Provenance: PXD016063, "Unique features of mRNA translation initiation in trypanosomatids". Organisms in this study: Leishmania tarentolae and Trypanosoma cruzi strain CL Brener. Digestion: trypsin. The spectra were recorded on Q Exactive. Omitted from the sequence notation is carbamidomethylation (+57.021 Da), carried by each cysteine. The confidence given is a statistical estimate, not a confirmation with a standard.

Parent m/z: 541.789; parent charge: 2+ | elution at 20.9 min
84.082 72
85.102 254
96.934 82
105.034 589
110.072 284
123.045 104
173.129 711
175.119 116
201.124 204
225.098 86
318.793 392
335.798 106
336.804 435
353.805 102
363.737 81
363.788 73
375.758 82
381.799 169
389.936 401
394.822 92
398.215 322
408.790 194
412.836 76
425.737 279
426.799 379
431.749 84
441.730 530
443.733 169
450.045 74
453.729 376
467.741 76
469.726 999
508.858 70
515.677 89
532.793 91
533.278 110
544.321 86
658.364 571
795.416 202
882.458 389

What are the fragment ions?
immonium H (110.07) | a2 (173.13) | y1 (175.12) | b2 (201.12) | y6^2 (398.22) | y7^2 (441.73) | precursor-NH3^2 (533.28) | y4 (544.32) | y5 (658.36) | y6 (795.42) | y7 (882.46)

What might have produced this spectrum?
SLSHNQQLR (98%)

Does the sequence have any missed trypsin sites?
No site was missed.

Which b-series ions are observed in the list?
b2.

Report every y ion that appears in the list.
y1, y4, y5, y6 and y7.